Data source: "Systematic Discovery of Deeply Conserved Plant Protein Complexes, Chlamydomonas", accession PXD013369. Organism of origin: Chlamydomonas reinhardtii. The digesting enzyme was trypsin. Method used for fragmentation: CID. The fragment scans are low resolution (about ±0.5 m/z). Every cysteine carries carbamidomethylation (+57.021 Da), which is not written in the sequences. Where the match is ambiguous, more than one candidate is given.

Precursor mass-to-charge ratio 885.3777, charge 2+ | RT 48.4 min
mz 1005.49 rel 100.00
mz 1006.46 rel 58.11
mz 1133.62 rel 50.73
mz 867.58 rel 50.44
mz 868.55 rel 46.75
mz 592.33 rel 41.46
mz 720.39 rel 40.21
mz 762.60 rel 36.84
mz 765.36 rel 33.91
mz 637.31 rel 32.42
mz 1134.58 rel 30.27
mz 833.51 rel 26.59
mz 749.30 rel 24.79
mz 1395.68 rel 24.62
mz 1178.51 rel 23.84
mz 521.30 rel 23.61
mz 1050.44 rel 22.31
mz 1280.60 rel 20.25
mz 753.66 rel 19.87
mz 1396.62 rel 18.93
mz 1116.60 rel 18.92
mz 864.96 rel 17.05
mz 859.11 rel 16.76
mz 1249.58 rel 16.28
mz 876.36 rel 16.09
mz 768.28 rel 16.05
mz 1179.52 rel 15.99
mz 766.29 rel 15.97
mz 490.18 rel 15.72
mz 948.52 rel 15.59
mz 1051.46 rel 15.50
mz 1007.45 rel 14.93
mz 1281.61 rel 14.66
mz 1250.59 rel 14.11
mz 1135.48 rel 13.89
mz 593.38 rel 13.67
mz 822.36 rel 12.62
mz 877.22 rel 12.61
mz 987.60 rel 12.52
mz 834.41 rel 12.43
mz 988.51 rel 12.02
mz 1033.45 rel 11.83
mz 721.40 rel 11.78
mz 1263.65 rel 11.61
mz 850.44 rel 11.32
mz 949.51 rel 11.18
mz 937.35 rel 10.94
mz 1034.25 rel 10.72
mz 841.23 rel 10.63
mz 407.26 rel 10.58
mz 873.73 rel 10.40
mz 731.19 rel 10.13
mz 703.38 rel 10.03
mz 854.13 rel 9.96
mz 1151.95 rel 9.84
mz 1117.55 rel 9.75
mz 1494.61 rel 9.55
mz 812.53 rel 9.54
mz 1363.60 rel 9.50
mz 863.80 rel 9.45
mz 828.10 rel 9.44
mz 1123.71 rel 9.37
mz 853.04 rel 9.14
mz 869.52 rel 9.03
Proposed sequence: DMQDFQGDLQANMEK
P(correct): 99%
Mods: none
Precursor mass error: +0.7 ppm
Explained intensity: 68%
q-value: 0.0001
Protein match: EF-hand domain-containing protein (CHLRE_17g718900v5, A0A2K3CQ62)
Location: 814-828
Protein's organism: Chlamydomonas reinhardtii
Fragment annotation: 407.26 -> y3, 490.18 -> b4, 521.30 -> y4, 592.33 -> y5, 593.38 -> y5 M+1, 637.31 -> b5, 703.38 -> y6-NH3, 720.39 -> y6, 721.40 -> y6 M+1, 762.60 -> y13 2+, 765.36 -> b6, 766.29 -> b6 M+1, 822.36 -> b7, 828.10 -> y14 2+, 833.51 -> y7, 834.41 -> y7 M+1, 876.36 -> precursor-H2O 2+, 937.35 -> b8, 948.52 -> y8, 949.51 -> y8 M+1, 1005.49 -> y9, 1006.46 -> y9 M+1, 1033.45 -> b9-NH3, 1050.44 -> b9, 1051.46 -> b9 M+1, 1133.62 -> y10, 1134.58 -> y10 M+1, 1178.51 -> b10, 1179.52 -> b10 M+1, 1249.58 -> b11, 1250.59 -> b11 M+1, 1263.65 -> y11-NH3, 1280.60 -> y11, 1281.61 -> y11 M+1, 1363.60 -> b12, 1395.68 -> y12, 1396.62 -> y12 M+1, 1494.61 -> b13